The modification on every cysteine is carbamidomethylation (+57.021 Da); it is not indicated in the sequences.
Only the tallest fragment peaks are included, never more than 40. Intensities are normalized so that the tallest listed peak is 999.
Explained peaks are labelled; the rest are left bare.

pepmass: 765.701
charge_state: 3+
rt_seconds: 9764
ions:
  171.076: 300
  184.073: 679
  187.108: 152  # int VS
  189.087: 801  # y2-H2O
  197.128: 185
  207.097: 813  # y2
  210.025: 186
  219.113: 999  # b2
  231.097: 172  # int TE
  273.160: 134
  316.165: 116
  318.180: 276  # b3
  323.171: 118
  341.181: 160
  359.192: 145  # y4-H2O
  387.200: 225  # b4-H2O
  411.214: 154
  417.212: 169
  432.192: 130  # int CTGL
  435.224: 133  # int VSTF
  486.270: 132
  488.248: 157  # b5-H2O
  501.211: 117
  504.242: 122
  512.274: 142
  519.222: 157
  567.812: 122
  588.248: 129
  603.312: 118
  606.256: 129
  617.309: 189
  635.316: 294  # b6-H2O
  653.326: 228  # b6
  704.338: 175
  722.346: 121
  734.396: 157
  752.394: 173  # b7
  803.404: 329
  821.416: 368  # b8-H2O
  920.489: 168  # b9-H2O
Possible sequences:
1. FAVSTFVSVLTEMASSCTGLST: 0.60
Neutral mass: 2294.081 Da

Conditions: The biological source of the sample is Salmo salar. Experimental condition: material: blood plasma. Peptides were generated by digestion with trypsin. The instrument in this experiment was Q Exactive.